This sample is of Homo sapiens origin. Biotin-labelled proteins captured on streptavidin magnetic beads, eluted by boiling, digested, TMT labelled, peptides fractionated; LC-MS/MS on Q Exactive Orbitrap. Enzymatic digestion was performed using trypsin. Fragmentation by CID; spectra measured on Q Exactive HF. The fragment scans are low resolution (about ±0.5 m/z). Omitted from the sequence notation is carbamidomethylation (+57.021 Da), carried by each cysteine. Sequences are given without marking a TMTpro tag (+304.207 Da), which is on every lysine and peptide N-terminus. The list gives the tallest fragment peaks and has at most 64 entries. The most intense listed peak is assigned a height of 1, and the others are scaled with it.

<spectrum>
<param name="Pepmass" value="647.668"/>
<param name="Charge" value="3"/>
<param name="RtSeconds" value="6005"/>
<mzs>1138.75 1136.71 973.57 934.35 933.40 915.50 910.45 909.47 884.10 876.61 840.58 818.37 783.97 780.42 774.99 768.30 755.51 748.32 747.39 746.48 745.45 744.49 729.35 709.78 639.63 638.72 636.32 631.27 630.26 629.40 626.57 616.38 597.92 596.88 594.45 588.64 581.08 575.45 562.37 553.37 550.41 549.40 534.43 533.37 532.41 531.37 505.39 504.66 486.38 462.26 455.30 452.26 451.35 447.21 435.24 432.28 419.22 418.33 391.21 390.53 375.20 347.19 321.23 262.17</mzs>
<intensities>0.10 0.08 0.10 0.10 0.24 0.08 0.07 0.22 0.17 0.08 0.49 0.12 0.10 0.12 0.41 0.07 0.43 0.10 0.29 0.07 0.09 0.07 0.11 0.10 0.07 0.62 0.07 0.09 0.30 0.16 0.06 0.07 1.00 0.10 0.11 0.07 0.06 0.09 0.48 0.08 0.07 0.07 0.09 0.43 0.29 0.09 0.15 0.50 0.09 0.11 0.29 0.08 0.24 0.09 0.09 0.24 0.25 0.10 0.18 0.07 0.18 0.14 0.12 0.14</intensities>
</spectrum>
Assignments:
| m/z | ion |
|---|---|
| 262.17 | y2 |
| 375.20 | y3 |
| 432.28 | y4 |
| 533.37 | y5 |
| 747.39 | y7 |
| 818.37 | y8 |
| 933.40 | y9 |
| 447.21 | b2 |
| 594.45 | b3 |
| 780.42 | b5 |
| 909.47 | b6 |
| 562.37 | b8^2 |
| 597.92 | b9^2 |
| 755.51 | b12^2 |
| 840.58 | b14^2 |
| 884.10 | b15^2 |
| 729.35 | y7-H2O |
| 915.50 | y9-H2O |
| 553.37 | b8-H2O^2 |
| 774.99 | b13-H2O^2 |
| 419.22 | a2 |
| 534.43 | y5 iso1 |
| 748.32 | y7 iso1 |
| 910.45 | b6 iso1 |
| 934.35 | y9 iso1 |
Peptide: AAFGEEVDAVDTGISR
Estimated confidence: 0.99
Theoretical neutral mass: 1939.9812 Da
Protein: DNA fragmentation factor subunit alpha (DFFA, O00273)
Protein's organism: Homo sapiens